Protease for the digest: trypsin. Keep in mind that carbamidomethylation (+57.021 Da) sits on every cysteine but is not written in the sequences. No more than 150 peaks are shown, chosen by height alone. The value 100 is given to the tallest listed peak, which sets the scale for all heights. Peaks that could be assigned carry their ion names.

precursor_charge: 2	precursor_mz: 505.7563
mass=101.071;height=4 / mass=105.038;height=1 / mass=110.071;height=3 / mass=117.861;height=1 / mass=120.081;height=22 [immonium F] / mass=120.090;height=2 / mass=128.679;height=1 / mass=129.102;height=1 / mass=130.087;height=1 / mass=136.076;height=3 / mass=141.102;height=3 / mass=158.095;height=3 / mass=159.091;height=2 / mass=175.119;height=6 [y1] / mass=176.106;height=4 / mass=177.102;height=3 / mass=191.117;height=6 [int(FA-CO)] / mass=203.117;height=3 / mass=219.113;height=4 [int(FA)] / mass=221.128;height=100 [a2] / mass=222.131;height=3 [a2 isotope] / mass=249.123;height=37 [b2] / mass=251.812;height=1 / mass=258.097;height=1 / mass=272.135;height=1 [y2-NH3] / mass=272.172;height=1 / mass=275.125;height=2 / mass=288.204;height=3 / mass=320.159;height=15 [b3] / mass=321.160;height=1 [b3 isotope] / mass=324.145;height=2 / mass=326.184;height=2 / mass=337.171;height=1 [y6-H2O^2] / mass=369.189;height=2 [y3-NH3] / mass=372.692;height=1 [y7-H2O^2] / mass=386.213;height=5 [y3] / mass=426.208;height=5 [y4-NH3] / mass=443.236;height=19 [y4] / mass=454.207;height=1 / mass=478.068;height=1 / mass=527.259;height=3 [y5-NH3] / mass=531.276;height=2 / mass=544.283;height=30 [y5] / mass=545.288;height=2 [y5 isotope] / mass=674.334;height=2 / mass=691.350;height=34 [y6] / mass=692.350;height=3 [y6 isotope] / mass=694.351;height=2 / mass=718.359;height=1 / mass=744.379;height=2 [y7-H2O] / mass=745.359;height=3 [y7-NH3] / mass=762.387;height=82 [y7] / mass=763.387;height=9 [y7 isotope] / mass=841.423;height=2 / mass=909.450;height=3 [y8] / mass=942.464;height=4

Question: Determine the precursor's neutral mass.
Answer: M = (m/z − 1.00728) × 2 = 1009.498 Da.

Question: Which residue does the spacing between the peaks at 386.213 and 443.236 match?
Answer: Peak-to-peak difference 57.023; matches glycine (G), residue mass 57.021.

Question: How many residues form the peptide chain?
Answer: A total of 9 residues.

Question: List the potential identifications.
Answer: TFAFTGPNR
ID confidence: near certain, 99%

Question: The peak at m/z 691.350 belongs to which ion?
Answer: m/z 691.350 is y6: the last 6 residues (FTGPNR), charge 1+.

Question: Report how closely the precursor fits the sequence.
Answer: The error is -0.1 ppm relative to the theoretical m/z of 505.7563.

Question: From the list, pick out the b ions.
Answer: b2 and b3.

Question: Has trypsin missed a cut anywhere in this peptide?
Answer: Zero.